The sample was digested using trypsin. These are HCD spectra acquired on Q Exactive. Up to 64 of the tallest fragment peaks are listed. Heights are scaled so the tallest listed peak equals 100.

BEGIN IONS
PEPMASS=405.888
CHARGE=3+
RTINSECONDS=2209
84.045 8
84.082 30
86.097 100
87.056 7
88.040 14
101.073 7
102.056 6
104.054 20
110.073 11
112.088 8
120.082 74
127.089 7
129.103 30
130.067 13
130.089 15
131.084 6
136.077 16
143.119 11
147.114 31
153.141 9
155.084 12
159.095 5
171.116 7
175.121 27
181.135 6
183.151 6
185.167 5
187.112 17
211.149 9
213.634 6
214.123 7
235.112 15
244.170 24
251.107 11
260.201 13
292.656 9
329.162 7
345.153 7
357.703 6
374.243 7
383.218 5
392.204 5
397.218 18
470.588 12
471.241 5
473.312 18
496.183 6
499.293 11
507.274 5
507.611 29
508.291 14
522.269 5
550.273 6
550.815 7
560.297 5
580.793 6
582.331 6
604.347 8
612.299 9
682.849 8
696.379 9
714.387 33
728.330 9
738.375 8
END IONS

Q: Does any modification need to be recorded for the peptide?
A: The answer is no.

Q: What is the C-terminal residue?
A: It is lysine (K).

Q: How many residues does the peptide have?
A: Residues: 10.

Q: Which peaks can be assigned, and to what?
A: 84.08: immonium K-17; 86.10: immonium L/I; 87.06: immonium N; 88.04: a1; 104.05: immonium M; 112.09: immonium R-17; 129.10: y1-18; 130.09: y1-17; 147.11: y1; 159.10: immonium W; 260.20: y2; 329.16: b3; 374.24: y3; 473.31: y4; 550.82: y9^2; 604.35: y5; 612.30: b5

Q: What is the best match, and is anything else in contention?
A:
* DGRPWMVNIK, probability 99%

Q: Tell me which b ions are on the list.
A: b3 and b5.

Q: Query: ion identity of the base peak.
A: Peak at m/z 86.097, assigned immonium L/I: the immonium ion of leucine or isoleucine.

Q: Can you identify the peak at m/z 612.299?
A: The ion b5 accounts for m/z 612.299: the first 5 residues (DGRPW), charge 1+.

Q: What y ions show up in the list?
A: y1, y2, y3, y4, y5 and y9.